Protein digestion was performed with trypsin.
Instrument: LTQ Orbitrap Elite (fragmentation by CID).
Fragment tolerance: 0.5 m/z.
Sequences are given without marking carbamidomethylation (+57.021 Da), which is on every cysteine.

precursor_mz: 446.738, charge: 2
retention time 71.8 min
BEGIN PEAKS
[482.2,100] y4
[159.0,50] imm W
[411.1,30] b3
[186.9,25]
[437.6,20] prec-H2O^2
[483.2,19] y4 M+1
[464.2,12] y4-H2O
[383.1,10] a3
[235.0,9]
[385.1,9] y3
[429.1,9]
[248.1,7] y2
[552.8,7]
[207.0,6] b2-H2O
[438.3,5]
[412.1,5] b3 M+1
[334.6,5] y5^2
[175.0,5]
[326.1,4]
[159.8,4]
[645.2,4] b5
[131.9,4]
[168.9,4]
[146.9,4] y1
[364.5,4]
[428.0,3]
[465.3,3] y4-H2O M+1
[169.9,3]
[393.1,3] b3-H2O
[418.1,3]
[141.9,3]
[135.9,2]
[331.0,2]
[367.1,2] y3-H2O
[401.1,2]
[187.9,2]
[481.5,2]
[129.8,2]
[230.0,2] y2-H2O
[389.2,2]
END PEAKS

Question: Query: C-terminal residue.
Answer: It is lysine (K).

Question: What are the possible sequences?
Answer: [Gln->pyro-Glu]-QLWPHTK
Confidence in the match: firm, 99%